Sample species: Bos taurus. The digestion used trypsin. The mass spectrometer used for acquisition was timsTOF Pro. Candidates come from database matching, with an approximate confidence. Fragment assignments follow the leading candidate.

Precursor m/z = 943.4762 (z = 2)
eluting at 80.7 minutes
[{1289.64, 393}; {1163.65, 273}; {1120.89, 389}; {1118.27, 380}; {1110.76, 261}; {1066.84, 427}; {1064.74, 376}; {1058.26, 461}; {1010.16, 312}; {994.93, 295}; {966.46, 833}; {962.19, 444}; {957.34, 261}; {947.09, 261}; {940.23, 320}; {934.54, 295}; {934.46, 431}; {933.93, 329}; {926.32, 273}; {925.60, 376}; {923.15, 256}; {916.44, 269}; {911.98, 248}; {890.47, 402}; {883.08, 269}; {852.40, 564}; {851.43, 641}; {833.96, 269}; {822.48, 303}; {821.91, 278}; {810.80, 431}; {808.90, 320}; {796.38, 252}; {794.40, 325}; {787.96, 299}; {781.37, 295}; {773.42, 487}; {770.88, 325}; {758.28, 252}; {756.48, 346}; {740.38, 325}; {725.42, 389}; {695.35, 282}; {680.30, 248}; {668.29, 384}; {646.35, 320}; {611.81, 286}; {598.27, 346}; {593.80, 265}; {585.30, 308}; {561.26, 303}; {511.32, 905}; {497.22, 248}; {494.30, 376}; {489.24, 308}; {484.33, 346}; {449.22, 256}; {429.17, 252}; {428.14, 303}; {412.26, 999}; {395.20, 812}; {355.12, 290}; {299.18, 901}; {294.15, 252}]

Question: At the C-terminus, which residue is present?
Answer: Lysine, symbol K.

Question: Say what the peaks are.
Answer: 294.15 = y2, 395.20 = y3, 668.29 = y6, 781.37 = y7, 852.40 = y8, 966.46 = y9, 794.40 = y14++, 412.26 = b4, 511.32 = b5, 773.42 = b7, 494.30 = b5-NH3, 934.46 = prec-H2O++

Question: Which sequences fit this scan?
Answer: {"GQILVDFFNALSDATM(+15.99)K": "high, 99%"}

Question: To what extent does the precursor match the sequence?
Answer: Theoretical m/z 943.4719; mass error +4.6 ppm.